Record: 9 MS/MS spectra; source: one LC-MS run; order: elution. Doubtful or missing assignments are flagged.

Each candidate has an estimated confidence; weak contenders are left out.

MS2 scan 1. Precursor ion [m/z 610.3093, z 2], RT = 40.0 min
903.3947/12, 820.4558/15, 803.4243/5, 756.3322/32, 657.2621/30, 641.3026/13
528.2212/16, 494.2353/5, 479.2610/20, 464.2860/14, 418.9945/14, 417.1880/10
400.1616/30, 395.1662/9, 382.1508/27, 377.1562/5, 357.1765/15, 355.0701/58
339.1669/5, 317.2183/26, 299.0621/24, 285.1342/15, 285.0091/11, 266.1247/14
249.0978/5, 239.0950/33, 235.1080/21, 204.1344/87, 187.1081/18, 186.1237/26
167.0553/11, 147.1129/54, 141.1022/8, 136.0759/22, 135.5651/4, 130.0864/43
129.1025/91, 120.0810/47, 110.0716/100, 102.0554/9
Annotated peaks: 147.1129 is y1 +K, 204.1344 is y2 +G, 317.2183 is y3 +L, 464.2860 is y4 +F, 820.4558 is y7 +QEV, 479.2610 is y8²⁺ +H, 400.1616 is b3 +DFH, 528.2212 is b4 +Q, 657.2621 is b5 +E, 756.3322 is b6 +V, 903.3947 is b7 +F, 129.1025 is y1-H2O, 130.0864 is y1-NH3, 186.1237 is y2-H2O, 187.1081 is y2-NH3, 803.4243 is y7-NH3, 382.1508 is b3-H2O, 235.1080 is a2, 266.1247 is HQ internal, 285.1342 is FH internal, 339.1669 is QEV-H2O internal, 357.1765 is QEV internal, 377.1562 is HQE-H2O internal, 395.1662 is HQE internal, 494.2353 is HQEV internal, 102.0554 is immonium E, 110.0716 is immonium H, 120.0810 is immonium F
Top hit: DFHQEVFLGK (confidence 0.99)
Error: +0.6 ppm | Bonds covered: 8 of 9 | Organism: Mus musculus

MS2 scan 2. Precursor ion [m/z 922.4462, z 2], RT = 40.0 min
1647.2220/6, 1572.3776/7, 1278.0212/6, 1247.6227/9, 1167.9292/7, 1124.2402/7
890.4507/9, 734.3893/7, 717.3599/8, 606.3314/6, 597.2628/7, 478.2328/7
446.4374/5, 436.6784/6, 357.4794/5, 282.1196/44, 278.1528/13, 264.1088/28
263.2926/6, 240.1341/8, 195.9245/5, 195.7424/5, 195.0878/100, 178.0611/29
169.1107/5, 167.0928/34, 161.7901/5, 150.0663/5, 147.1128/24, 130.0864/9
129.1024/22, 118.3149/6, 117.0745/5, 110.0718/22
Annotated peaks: 147.1128 is y1 +K, 278.1528 is y2 +M, 478.2328 is y4 +AE, 606.3314 is y5 +K, 734.3893 is y6 +Q, 1247.6227 is y11, 195.0878 is b2 +GH, 282.1196 is b3 +S, 597.2628 is b6 +LSD, 129.1024 is y1-H2O, 130.0864 is y1-NH3, 717.3599 is y6-NH3, 264.1088 is b3-H2O, 167.0928 is a2, 110.0718 is immonium H
Top hit: GHSLSDGLDEVQKAEMK (confidence 0.99)
Error: -0.2 ppm | Bonds covered: 8 of 16 | Organism: Mus musculus

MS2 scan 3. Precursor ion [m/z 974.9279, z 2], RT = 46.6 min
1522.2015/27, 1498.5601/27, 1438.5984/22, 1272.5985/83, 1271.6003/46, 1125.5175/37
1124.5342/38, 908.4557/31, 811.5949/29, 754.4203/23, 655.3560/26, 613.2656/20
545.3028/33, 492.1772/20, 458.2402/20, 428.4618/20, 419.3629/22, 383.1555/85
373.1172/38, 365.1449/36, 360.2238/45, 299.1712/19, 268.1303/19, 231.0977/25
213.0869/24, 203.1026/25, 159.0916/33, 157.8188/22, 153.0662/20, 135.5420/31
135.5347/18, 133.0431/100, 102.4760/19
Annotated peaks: 908.4557 is y7, 1124.5342 is y9 +TD, 1271.6003 is y10 +F, 231.0977 is b2 +ET, 492.1772 is b4 +C[Carbamidomethyl]T, 213.0869 is b2-H2O, 373.1172 is b3-H2O, 203.1026 is a2, 133.0431 is immonium C(cam), 159.0916 is immonium W
Top hit: ETC[Carbamidomethyl]TWFTDNYEQARK (confidence 0.90)
Error: -0.5 ppm | Bonds covered: 5 of 14 | Organism: Mus musculus

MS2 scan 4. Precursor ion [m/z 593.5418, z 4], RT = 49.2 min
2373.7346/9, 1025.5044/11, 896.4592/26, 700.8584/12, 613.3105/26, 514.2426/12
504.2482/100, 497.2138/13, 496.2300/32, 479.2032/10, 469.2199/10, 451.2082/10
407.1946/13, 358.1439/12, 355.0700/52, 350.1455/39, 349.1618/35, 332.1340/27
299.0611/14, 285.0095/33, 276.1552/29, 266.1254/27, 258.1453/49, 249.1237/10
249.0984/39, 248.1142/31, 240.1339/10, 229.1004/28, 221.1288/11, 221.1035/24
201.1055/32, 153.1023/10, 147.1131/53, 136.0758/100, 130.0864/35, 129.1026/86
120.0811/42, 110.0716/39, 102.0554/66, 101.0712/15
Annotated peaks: 147.1131 is y1 +K, 276.1552 is y2 +E, 407.1946 is y3 +M, 504.2482 is y4 +P, 266.1254 is b2 +QH, 514.2426 is b4 +TF, 613.3105 is b5 +V, 129.1026 is y1-H2O, 130.0864 is y1-NH3, 258.1453 is y2-H2O, 248.1142 is b2-H2O, 249.0984 is b2-NH3, 349.1618 is b3-H2O, 350.1455 is b3-NH3, 496.2300 is b4-H2O, 497.2138 is b4-NH3, 101.0712 is a1, 201.1055 is PM-CO internal, 221.1288 is TF-CO internal, 229.1004 is PM internal, 249.1237 is TF internal, 358.1439 is PME internal, 102.0554 is immonium E, 110.0716 is immonium H, 120.0811 is immonium F, 136.0758 is immonium Y
Top hit: QHTFVETESVRYVYQPMEK (confidence 0.90)
Error: +2.8 ppm | Bonds covered: 7 of 18 | Organism: Mus musculus

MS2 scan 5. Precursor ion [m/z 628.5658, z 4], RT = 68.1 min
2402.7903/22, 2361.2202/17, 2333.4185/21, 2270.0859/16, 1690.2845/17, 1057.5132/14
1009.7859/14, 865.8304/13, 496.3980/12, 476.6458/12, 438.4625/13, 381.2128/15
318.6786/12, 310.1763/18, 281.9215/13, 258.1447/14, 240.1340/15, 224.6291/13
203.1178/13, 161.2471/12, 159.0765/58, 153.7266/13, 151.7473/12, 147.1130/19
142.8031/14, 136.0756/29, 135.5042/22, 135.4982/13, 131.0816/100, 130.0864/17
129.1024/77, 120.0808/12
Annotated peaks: 147.1130 is y1 +K, 310.1763 is y2 +Y, 381.2128 is y3 +A, 159.0765 is b2 +SA, 258.1447 is b3 +V, 129.1024 is y1-H2O, 130.0864 is y1-NH3, 240.1340 is b3-H2O, 1057.5132 is b19-NH3²⁺, 131.0816 is a2, 136.0756 is immonium Y
Top hit: SAVEKGEELSC[Carbamidomethyl]EERNLLSVAYK (confidence 0.60)

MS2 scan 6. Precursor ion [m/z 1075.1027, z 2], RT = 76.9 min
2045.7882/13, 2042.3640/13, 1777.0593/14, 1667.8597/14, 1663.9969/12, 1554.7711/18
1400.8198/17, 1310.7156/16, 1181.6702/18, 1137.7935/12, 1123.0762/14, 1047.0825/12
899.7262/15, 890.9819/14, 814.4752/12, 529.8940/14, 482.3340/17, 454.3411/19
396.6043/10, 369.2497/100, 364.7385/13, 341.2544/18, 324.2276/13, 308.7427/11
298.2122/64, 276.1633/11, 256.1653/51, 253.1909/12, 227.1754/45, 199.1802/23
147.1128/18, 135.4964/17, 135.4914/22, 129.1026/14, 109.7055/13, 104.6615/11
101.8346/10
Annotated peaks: 147.1128 is y1 +K, 1181.6702 is y12, 1310.7156 is y13 +E, 1667.8597 is y16 +LED, 890.9819 is y17²⁺ +L, 227.1754 is b2 +LL, 298.2122 is b3 +A, 369.2497 is b4 +A, 482.3340 is b5 +L, 129.1026 is y1-H2O, 199.1802 is a2, 341.2544 is a4, 454.3411 is a5, 256.1653 is LAA internal, 324.2276 is PLL internal
Top hit: LLAALLEDEGGNGRPLLQAAK (confidence 0.90)
Error: +0.3 ppm | Bonds covered: 7 of 20 | Organism: Mus musculus

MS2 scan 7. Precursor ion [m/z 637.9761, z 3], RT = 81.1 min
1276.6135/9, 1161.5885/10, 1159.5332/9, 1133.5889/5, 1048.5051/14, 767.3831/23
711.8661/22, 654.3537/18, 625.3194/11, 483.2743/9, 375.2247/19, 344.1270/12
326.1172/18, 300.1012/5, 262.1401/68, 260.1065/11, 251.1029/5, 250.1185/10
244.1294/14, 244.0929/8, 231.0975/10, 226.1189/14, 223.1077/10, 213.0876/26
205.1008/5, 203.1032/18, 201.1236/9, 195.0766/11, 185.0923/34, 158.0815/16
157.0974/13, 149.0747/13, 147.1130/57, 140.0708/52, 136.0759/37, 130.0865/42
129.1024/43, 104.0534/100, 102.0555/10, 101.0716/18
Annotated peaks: 147.1130 is y1 +K, 262.1401 is y2 +D, 375.2247 is y3 +L, 625.3194 is y5 +SY, 483.2743 is y8²⁺ +RLA, 654.3537 is y11²⁺ +LND, 711.8661 is y12²⁺ +D, 231.0975 is b2 +ET, 129.1024 is y1-H2O, 130.0865 is y1-NH3, 244.1294 is y2-H2O, 767.3831 is y13-NH3²⁺, 213.0876 is b2-H2O, 344.1270 is b3-H2O, 102.0555 is a1, 203.1032 is a2, 223.1077 is SY-CO internal, 244.0929 is QD internal, 251.1029 is SY internal, 260.1065 is MQ internal, 101.0716 is immonium Q, 104.0534 is immonium M, 136.0759 is immonium Y
Top hit: ETMQDLNDRLASYLDK (confidence 0.99)
Error: +1.1 ppm | Bonds covered: 8 of 15 | Organism: Mus musculus

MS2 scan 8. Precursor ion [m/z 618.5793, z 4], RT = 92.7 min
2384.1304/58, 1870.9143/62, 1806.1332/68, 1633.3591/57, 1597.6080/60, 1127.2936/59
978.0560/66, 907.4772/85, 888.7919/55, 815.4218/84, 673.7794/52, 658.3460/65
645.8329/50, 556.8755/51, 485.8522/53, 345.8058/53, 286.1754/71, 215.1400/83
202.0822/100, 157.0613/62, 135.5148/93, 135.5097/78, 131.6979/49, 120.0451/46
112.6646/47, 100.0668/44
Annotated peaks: 815.4218 is y14²⁺, 202.0822 is b2 +SN, 658.3460 is b6, 907.4772 is b16²⁺, 286.1754 is LTA internal
Top hit: SNEILTAIIQGMRKEEPSNNVK (confidence 0.60)

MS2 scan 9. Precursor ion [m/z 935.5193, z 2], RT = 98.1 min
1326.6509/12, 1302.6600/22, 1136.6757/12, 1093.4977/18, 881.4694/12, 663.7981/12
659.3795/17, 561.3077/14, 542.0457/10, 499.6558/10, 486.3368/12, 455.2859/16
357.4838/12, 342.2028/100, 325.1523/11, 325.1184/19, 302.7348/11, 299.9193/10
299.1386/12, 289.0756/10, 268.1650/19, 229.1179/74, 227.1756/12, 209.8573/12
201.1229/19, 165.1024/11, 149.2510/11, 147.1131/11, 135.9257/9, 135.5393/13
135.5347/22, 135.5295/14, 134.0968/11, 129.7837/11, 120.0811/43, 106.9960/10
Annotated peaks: 147.1131 is y1 +K, 659.3795 is y5, 1302.6600 is y12, 229.1179 is b2 +DL, 342.2028 is b3 +I, 455.2859 is b4 +L, 201.1229 is a2
Top hit: DLILLGATAVEDRLQDK (confidence 0.90)
Error: +1.8 ppm | Bonds covered: 6 of 16 | Organism: Mus musculus

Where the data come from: Sample source (organism): Mus musculus. Recorded for this sample: fraction: SAX fraction pH 3. Digestion protease: trypsin. Fragmented using HCD.